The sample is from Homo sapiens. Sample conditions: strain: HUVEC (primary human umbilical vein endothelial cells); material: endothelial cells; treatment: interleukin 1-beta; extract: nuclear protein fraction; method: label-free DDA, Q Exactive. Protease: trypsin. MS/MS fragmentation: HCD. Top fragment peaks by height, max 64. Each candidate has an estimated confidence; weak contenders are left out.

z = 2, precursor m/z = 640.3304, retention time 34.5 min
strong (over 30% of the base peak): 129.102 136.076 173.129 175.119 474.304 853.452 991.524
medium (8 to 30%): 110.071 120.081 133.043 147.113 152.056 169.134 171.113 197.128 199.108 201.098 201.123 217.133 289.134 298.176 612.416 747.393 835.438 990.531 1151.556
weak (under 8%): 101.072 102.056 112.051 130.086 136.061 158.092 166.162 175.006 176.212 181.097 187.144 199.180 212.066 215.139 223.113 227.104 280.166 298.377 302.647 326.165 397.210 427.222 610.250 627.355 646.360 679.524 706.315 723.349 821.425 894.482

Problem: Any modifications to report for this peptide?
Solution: Yes, the peptide carries carbamidomethylation on C2 and deamidation on N7.

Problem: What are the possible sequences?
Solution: KC[Carbamidomethyl]PFTGN[Deamidated]VSIR (confidence 0.90)

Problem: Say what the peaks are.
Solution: {"175.12": "y1", "474.30": "y4", "646.36": "y6", "747.39": "y7", "894.48": "y8", "991.52": "y9", "1151.56": "y10", "289.13": "b2", "158.09": "y1-NH3", "120.08": "Imm-F", "133.04": "Imm-C(cam)"}

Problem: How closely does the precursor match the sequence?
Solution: We calculate m/z 640.3268, so the error is +5.6 ppm.

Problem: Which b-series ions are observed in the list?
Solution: b2.

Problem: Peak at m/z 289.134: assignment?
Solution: m/z 289.134 is labelled b2, which refers to the first 2 residues (KC), charge 1+.

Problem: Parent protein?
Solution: Small ribosomal subunit protein uS17 (RPS11, P62280), residues 59 to 69.